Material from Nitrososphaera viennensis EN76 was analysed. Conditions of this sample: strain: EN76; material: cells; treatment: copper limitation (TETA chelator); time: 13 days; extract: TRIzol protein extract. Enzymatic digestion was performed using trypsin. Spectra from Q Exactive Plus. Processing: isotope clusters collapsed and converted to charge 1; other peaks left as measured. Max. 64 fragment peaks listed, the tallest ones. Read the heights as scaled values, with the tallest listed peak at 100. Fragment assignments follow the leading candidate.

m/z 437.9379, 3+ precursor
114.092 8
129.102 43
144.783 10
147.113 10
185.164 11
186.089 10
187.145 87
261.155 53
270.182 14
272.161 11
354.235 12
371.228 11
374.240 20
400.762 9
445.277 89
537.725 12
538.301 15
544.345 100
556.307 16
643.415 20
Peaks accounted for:
y1-H2O	129.10
y1	147.11
GQ internal	186.09
a2	187.15
y2	261.16
LGV internal	270.18
b3	272.16
b4	371.23
y3	374.24
y4	445.28
b6-H2O	538.30
y5	544.35
b6	556.31
y6	643.42
Possible sequences: {"TLGVGQIVVALNK": 0.99}
Modified residues: none
Formula: C59H106N16O17
Monoisotopic mass: 1310.7922 Da
Mass error: -0.2 ppm
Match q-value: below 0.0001
Source protein: Elongation factor 1-alpha (ef1a, A0A060HQ54)
Protein positions: 144-156
Measured neutral mass: 1310.792 Da
Residues whose order the peaks leave open: T1-G3, G5-Q6